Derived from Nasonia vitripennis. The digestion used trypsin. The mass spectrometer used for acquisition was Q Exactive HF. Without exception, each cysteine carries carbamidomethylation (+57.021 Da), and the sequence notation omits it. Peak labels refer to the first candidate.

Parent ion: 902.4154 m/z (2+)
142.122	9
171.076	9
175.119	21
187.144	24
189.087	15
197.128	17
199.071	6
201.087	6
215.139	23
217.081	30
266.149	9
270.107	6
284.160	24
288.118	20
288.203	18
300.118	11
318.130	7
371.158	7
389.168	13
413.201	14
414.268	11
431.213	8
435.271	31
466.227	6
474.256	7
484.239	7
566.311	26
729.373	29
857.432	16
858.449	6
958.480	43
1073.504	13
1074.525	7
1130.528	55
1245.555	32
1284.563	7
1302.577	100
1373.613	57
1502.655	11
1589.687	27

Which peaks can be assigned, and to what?
y1	175.12
y2	288.20
y3	435.27
y4	566.31
y5	729.37
y6	857.43
y7	958.48
y8	1073.50
y9	1130.53
y10	1245.56
y11	1302.58
y12	1373.61
y13	1502.66
y14	1589.69
b2	215.14
b4	431.21
y11-H2O	1284.56
b2-H2O	197.13
b3-H2O	284.16
b4-H2O	413.20
b5-H2O	484.24
a2	187.14
int TS-H2O	171.08
int TS	189.09
int SE-H2O	199.07
int EA	201.09
int SE	217.08
int SEA-H2O	270.11
int SEA	288.12
int TSE-H2O	300.12
int TSE	318.13
int TSEA	389.17

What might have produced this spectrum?
LTSEAGDGDTQYMFLR 0.99

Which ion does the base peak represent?
The m/z 1302.577 peak is y11, meaning the last 11 residues (GDGDTQYMFLR), charge 1+.